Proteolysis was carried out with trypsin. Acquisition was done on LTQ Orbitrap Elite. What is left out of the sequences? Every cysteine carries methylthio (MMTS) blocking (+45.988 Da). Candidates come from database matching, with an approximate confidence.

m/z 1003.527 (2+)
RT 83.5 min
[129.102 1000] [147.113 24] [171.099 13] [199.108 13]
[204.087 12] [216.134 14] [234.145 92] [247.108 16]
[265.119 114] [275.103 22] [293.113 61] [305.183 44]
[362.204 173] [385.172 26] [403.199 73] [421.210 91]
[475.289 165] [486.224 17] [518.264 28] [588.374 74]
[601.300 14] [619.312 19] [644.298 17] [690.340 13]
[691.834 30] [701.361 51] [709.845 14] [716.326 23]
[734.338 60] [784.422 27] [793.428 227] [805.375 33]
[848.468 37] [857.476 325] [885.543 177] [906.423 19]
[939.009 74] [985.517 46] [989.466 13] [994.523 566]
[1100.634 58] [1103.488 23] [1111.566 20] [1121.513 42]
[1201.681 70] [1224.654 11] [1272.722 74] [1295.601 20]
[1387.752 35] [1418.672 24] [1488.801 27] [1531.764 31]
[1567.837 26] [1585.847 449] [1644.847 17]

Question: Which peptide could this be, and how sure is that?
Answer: EYKPTDATTNPSLILGASK
Assignment confidence: almost certain, 99%

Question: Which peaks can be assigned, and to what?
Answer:
  147.113 y1
  234.145 y2
  305.183 y3
  362.204 y4
  475.289 y5
  588.374 y6
  885.543 y9
  1100.634 y11
  1201.681 y12
  1272.722 y13
  1387.752 y14
  1488.801 y15
  1585.847 y16
  793.428 y16^2
  857.476 y17^2
  939.009 y18^2
  293.113 b2
  421.210 b3
  518.264 b4
  619.312 b5
  734.338 b6
  805.375 b7
  906.423 b8
  1121.513 b10
  1418.672 b13
  709.845 b13^2
  1531.764 b14
  1644.847 b15
  129.102 y1-H2O
  216.134 y2-H2O
  1567.837 y16-H2O
  784.422 y16-H2O^2
  848.468 y17-H2O^2
  275.103 b2-H2O
  403.199 b3-H2O
  601.300 b5-H2O
  716.326 b6-H2O
  989.466 b9-H2O
  644.298 b12-H2O^2
  265.119 a2
  994.523 precursor-H2O^2
  199.108 int. PT
  385.172 int. PTDA
  486.224 int. PTDAT

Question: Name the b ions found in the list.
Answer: b2, b3, b4, b5, b6, b7, b8, b10, b13, b14 and b15.

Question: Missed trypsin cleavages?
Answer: No missed cleavages.

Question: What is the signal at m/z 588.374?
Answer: For m/z 588.374, the assignment is y6: the last 6 residues (ILGASK), charge 1+.